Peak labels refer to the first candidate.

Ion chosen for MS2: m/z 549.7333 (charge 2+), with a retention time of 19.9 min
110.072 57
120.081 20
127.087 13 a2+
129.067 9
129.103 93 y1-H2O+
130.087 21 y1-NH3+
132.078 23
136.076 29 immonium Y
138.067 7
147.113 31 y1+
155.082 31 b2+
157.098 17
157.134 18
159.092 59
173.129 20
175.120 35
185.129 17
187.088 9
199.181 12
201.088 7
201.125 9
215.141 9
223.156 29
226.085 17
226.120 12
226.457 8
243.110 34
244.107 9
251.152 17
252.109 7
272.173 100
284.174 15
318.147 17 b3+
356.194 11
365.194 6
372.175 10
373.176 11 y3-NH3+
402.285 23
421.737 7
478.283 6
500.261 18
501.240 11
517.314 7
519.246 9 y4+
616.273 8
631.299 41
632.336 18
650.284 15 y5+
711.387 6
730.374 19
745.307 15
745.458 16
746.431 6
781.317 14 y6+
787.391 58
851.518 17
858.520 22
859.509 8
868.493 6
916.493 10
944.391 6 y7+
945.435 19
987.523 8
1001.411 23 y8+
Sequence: PGYMMEQDK
Posterior probability: 0.99
Mods: none
Elemental formula: C46H71N11O16S2
Monoisotopic mass: 1097.4522 Da
Matched intensity: 25%
Cleavages seen: 6 of 8
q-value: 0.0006
Precursor neutral mass: 1097.452 Da
Residues whose order the peaks leave open: E6-D8

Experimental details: The proteins underwent trypsin digestion. Fragmented using HCD.